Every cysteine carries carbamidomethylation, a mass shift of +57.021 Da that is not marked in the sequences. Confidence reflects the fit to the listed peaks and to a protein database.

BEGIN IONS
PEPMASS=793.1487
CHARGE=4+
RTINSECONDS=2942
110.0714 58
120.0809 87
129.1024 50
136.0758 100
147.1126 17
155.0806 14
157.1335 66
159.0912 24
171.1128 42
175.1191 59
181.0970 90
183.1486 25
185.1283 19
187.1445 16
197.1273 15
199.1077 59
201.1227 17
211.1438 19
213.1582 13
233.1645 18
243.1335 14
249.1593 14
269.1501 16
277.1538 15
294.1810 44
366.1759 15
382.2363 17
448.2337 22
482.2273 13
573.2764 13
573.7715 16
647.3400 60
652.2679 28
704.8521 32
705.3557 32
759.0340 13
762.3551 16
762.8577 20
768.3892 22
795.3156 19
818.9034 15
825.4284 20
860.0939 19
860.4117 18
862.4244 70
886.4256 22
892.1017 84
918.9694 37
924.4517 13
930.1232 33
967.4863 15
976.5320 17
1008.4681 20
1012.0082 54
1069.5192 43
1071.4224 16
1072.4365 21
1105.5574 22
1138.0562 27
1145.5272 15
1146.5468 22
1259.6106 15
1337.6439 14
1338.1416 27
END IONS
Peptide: ALPTLPSSQHDWLSLDDNQFRMSILER, very likely
Formula: C139H217N39O44S
Mass error: -0.2 ppm
Bond coverage: 11 of 26
Measured neutral mass: 3168.566 Da
Annotated peaks: 110.0714 -> immonium H | 120.0809 -> immonium F | 157.1335 -> a2 | 159.0912 -> immonium W | 171.1128 -> internal PT-CO | 175.1191 -> y1 | 181.0970 -> internal PT-H2O | 183.1486 -> internal LP-CO | 185.1283 -> b2 | 199.1077 -> internal PT | 201.1227 -> internal LS | 211.1438 -> internal LP | 243.1335 -> internal LE | 647.3400 -> y10++ | 652.2679 -> internal PSSQHD | 704.8521 -> y11++ | 705.3557 -> y11++ iso1 | 759.0340 -> y18+++ | 818.9034 -> y13++ | 862.4244 -> y14++ | 892.1017 -> y22+++ | 918.9694 -> y15++ | 1012.0082 -> y16++ | 1069.5192 -> y17++ | 1138.0562 -> y18++ | 1337.6439 -> y22++ | 1338.1416 -> y22++ iso1

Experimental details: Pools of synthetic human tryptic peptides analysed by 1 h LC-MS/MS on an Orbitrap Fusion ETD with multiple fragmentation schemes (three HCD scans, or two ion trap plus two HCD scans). Experimental condition: run type: standard. Fragmentation mode: HCD. The peptides are synthetic standards.